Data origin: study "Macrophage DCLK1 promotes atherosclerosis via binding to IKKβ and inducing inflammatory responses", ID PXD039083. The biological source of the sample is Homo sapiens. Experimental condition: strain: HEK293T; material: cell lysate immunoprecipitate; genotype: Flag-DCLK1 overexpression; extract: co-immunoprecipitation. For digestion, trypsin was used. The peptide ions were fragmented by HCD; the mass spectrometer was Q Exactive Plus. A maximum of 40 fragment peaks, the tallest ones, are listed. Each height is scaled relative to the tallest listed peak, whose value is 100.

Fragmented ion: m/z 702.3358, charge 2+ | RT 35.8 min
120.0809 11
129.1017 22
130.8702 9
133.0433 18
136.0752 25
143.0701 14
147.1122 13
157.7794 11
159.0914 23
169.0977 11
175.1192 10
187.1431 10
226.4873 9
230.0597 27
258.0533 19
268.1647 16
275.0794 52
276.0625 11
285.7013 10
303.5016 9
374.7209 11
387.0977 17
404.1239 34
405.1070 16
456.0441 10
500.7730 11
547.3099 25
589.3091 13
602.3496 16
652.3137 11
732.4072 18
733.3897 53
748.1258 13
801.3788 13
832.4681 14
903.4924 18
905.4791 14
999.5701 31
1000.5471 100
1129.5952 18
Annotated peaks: y_1 (147.1122), y_5 (547.3099), y_6 (733.3897), y_7 (832.4681), y_8 (903.4924), y_9 (1000.5471), y_9 2+ (500.7730), y_10 (1129.5952), b_2 (275.0794), b_3 (404.1239), y_1-H2O (129.1017), b_2-NH3 (258.0533), b_3-NH3 (387.0977), a_1 (133.0433), int. PA (169.0977), int. PAV (268.1647), imm. W (159.0914)
Peptide: C[+57.0215]NEPAVWSQ[+0.9840]LAK (95%)
Formula: C61H94N16O20S; Share of listed intensity explained: 59%; Source protein: Clathrin heavy chain 1 (CLTC, Q00610); Position in protein: 1102-1113; Organism: Homo sapiens; Residues the ladder does not order: C1-N2, S8-A11